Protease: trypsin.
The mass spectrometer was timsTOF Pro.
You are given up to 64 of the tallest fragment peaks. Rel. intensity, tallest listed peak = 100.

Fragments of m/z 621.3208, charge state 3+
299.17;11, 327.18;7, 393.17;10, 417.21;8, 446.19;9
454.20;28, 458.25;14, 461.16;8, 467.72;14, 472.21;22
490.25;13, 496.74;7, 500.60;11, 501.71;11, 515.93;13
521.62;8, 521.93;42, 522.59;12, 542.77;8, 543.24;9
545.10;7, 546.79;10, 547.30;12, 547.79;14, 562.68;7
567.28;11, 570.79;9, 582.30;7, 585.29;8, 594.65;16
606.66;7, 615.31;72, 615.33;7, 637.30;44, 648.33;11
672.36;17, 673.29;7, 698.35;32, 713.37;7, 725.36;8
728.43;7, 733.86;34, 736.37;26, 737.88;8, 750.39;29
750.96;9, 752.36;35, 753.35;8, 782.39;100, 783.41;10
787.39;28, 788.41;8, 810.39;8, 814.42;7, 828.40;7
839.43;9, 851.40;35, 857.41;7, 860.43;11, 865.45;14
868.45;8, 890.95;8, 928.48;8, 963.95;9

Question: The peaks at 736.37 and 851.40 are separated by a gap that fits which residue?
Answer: Peak-to-peak difference 115.03; matches aspartate (D), residue mass 115.03.

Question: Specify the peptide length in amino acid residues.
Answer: It contains 17 residues.

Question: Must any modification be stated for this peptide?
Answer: Yes (oxidation on M16).

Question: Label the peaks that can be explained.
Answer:
- 299.17: b3
- 458.25: y8-CH4SO 2+
- 472.21: internal-PATSD
- 490.25: y8 2+
- 521.93: y14 3+
- 546.79: y9 2+
- 547.30: y9 2+ 13C
- 547.79: y9 2+ 13C2
- 585.29: internal-PATSDI
- 615.31: precursor-H2O 3+
- 637.30: y5
- 698.35: y12 2+
- 725.36: y13-NH3 2+
- 733.86: y13 2+
- 736.37: y6
- 750.39: y14-CH4SO 2+
- 752.36: b8-H2O
- 753.35: b8-NH3
- 782.39: y14 2+
- 787.39: y7-CH4SO
- 851.40: y7
- 865.45: b9-H2O

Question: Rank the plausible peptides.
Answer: QGLPATSDIKDVDSLM(ox)R (99%)